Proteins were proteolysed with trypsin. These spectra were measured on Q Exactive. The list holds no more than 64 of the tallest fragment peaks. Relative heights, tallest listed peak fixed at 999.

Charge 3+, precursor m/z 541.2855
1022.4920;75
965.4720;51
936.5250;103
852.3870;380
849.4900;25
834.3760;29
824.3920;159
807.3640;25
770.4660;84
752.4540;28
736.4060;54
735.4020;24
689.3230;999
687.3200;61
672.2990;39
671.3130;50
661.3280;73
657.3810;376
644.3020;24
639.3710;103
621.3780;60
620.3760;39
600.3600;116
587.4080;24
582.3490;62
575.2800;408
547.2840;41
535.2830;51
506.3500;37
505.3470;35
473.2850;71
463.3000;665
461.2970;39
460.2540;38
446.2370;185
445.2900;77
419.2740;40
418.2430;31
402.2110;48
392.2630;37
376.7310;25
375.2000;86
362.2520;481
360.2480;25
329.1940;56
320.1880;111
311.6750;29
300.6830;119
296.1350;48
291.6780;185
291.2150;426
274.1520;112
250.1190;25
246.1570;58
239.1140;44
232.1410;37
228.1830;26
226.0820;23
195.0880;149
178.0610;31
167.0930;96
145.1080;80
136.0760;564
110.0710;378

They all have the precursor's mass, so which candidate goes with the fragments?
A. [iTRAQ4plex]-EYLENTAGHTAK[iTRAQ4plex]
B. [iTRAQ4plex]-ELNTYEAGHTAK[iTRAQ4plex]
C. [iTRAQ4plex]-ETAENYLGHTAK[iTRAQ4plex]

Option C: [iTRAQ4plex]-ETAENYLGHTAK[iTRAQ4plex]. Ion types: b and y; matched: 10 for A, 10 for B and 16 for C.

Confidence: 0.99
Peak assignments: 110.0710: immonium H, 136.0760: immonium Y, 145.1080: cleaved tag, 167.0930: int(GH-CO), 195.0880: int(GH), 239.1140: int(HT), 246.1570: a1, 274.1520: b1, 291.2150: y1, 291.6780: y4-H2O(2+), 296.1350: int(GHT), 300.6830: y4(2+), 320.1880: y5-H2O(2+), 329.1940: y5(2+), 362.2520: y2, 375.2000: b2, 376.7310: y6-H2O(2+), 418.2430: a3, 445.2900: y3-H2O, 446.2370: b3, 463.3000: y3, 535.2830: prec-H2O(3+), 547.2840: a4, 575.2800: b4, 582.3490: y4-H2O, 600.3600: y4, 639.3710: y5-H2O, 657.3810: y5, 661.3280: a5, 671.3130: b5-H2O, 672.2990: b5-NH3, 689.3230: b5, 752.4540: y6-H2O, 770.4660: y6, 824.3920: a6, 834.3760: b6-H2O, 852.3870: b6, 965.4720: b7, 1022.4920: b8